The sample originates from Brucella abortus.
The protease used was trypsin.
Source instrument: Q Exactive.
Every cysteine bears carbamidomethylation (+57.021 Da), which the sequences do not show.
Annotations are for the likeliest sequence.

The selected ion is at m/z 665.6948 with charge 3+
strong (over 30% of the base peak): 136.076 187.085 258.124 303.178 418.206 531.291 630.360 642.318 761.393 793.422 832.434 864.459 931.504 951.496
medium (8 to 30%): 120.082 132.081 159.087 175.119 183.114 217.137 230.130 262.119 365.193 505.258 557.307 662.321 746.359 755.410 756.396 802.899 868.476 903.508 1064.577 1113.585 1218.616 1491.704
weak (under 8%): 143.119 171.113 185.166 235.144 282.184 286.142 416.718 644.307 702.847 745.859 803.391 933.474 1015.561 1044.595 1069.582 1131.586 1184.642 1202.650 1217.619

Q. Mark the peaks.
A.
ion	m/z
y1 +R	175.119
y3 +GA	303.178
y4 +D	418.206
y5 +L	531.291
y6 +V	630.360
y7 +Y	793.422
y8 +A	864.459
y9 +S	951.496
y10 +L	1064.577
b3 +LNH	365.193
b6 +PEA	662.321
b7 +V	761.393
b8 +A	832.434
b8++	416.718
b9 +V	931.504
b10 +L	1044.595
b12 +SA	1202.650
y9-H2O	933.474
b6-H2O	644.307
b11-H2O++	557.307
b12-H2O	1184.642
a9	903.508
AV-CO internal	143.119
AV internal	171.113
LDG internal	286.142
immonium Y	136.076

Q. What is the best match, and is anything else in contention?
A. LNHPEAVAVLSAYVLDGAR, probability 99%

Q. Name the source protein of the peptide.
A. Urease subunit gamma 2 (ureA2, Q57CF0), residues 30 to 48.